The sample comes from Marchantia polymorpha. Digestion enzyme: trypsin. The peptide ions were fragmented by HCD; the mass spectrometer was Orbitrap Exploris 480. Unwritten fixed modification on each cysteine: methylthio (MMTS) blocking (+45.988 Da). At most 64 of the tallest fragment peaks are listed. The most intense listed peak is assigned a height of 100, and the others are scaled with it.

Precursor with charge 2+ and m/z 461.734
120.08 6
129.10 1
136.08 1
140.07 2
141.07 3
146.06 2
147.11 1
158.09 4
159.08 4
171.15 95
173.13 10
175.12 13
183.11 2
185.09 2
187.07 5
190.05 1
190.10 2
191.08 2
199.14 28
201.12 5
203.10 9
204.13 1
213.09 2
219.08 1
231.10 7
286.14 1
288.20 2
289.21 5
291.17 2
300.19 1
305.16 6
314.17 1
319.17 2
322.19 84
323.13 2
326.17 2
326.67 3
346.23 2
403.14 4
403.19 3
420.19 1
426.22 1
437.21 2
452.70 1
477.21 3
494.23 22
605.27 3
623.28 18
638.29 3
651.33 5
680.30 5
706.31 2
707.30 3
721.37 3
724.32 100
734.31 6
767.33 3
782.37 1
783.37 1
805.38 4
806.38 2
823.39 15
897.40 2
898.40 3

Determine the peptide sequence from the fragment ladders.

Converting the precursor at m/z 461.734 (2+) to neutral mass gives 921.453 Da.

y ions: C-terminus first, starting mass water plus a proton (19.018):
y1 175.12: +156.10 = R
y2 322.19: +147.07 = F
y3 437.21: +115.02 = D
y4 494.23: +57.02 = G
y5 623.28: +129.05 = E
y6 724.32: +101.04 = T
y7 823.39: +99.07 = V
How far from the last y ion to MH+? 99.07 = V

b series | from N-terminus | start H+ (1.007):
b2 199.14: +198.13 = a gap consistent with V + V
b3 300.19: +101.05 = T

Matched to VVTEGDFR, 921.456 Da calc.

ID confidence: firm, 99%
Peak assignments:
| m/z | ion |
|---|---|
| 120.08 | imm F |
| 158.09 | y1-NH3 |
| 159.08 | int. EG-CO |
| 171.15 | a2 |
| 173.13 | int. VT-CO |
| 175.12 | y1 |
| 183.11 | int. VT-H2O |
| 187.07 | int. EG |
| 199.14 | b2 |
| 201.12 | int. VT |
| 203.10 | int. TE-CO |
| 213.09 | int. TE-H2O |
| 231.10 | int. TE |
| 300.19 | b3 |
| 305.16 | y2-NH3 |
| 322.19 | y2 |
| 403.14 | int. TEGD |
| 403.19 | y7-H2O(2+) |
| 420.19 | y3-NH3 |
| 437.21 | y3 |
| 477.21 | y4-NH3 |
| 494.23 | y4 |
| 605.27 | y5-H2O |
| 623.28 | y5 |
| 706.31 | y6-H2O |
| 707.30 | y6-NH3 |
| 724.32 | y6 |
| 805.38 | y7-H2O |
| 823.39 | y7 |